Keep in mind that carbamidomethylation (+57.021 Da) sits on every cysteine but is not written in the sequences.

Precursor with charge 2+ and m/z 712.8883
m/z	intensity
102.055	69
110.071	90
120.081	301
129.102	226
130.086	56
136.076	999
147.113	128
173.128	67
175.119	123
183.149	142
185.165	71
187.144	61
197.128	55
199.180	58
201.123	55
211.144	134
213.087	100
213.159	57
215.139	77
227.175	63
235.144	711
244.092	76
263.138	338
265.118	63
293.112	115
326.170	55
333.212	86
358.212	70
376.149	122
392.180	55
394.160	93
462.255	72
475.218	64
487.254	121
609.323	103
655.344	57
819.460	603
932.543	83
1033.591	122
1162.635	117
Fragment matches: 147.113 (y1 +K), 333.212 (y3 +SV), 462.255 (y4 +E), 609.323 (y5 +F), 819.460 (y7 +PL), 932.543 (y8 +L), 1033.591 (y9 +T), 1162.635 (y10 +E), 263.138 (b2 +VY), 392.180 (b3 +E), 129.102 (y1-18), 130.086 (y1-17), 475.218 (b4-18), 235.144 (a2), 183.149 (int LP-28), 187.144 (int TL-28), 197.128 (int TL-18), 211.144 (int LP), 215.139 (int TL), 265.118 (int YE-28), 293.112 (int YE), 358.212 (int PLF), 376.149 (int YET-18), 394.160 (int YET), 487.254 (int PLFE), 102.055 (imm(E)), 120.081 (imm(F)), 136.076 (imm(Y))
Proposed sequence: VYETLPLFESVK
Match confidence: 99%
Modified residues: none
Monoisotopic mass: 1423.7599 Da
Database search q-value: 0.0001
Organism: Coprothermobacter proteolyticus
Order taken from the database: V1-Y2, P6-L7, S10-V11

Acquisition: Experimental condition: organism: SEM1b microbial consortium (Ruminiclostridium thermocellum, Coprothermobacter proteolyticus, Methanothermobacter thermautotrophicus and others); material: cells from culture; medium: spruce cellulose medium; time: 13 h. Enzyme used for proteolysis: trypsin. Instrument = Q Exactive; fragmentation = HCD.